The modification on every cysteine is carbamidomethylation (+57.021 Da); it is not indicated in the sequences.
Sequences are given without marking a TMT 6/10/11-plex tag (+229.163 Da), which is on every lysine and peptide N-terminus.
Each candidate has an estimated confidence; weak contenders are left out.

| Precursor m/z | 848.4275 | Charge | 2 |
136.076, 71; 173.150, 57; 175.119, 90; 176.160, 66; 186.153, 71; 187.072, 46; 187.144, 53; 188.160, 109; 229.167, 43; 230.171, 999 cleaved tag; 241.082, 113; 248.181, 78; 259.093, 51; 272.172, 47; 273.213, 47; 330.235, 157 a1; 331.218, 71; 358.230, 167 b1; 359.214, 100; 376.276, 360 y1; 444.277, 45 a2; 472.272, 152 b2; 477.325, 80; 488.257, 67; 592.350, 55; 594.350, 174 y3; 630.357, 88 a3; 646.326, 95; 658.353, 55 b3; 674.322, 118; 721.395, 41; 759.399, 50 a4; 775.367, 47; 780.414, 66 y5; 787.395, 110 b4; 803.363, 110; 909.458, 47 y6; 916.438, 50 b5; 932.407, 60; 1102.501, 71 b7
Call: QNWEEADSMK [secure, 99%]
Calculated monoisotopic mass: 1694.8340 Da; Explained intensity: 59%; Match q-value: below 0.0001; Protein: TNF receptor-associated factor 3 (Traf3, Q60803); Position in protein: 341-350; Neutral mass: 1694.840 Da; Order not fixed by the main ion series: A6-D7, S8-M9

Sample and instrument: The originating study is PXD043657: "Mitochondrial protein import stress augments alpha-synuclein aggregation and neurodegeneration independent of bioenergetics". The analysed material came from Mus musculus. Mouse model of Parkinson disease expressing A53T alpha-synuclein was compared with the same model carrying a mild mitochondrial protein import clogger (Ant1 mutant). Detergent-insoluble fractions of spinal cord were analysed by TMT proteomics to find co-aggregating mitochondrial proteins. Experimental condition: material: spinal cord, Triton X-100 insoluble fraction; extract: 0.5% Triton X-100 insoluble fraction. Proteolysis: trypsin. The data come from Orbitrap Fusion Lumos.